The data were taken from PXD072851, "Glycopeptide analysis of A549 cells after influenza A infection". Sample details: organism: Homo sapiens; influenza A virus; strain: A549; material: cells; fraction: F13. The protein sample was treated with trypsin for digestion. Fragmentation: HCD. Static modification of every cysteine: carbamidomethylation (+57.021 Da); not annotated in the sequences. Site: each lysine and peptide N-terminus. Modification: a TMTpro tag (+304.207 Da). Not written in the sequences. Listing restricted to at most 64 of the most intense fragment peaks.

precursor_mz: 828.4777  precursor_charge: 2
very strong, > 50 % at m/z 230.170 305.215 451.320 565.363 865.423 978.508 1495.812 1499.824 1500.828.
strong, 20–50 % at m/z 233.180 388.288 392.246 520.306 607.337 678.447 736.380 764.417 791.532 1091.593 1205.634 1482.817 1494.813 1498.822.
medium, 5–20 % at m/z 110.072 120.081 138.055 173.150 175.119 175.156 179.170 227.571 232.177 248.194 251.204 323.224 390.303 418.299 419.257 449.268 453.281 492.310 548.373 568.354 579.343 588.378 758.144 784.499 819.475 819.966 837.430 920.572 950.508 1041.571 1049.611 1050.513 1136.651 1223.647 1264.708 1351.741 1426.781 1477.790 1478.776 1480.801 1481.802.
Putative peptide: SGASEELLNK
Assignment confidence: 0.99
Alternative assignments: none in contention
Modified residues: only the fixed ones | Monoisotopic mass: 1654.9387 Da | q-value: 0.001 | Cleavage: one end was not made by the enzyme
Identified fragments: {"865.423": "b6", "451.320": "y1", "978.508": "b7", "565.363": "y2", "305.215": "intact tag", "1091.593": "b8", "678.447": "y3", "736.380": "b5", "520.306": "b3", "392.246": "b1", "791.532": "y4", "1205.634": "b9", "607.337": "b4", "449.268": "b2", "837.430": "a6", "819.966": "precursor-NH3^2", "1136.651": "y7", "920.572": "y5", "1264.708": "y9", "819.475": "precursor-H2O^2", "1049.611": "y6", "950.508": "a7", "492.310": "a3", "579.343": "a4"}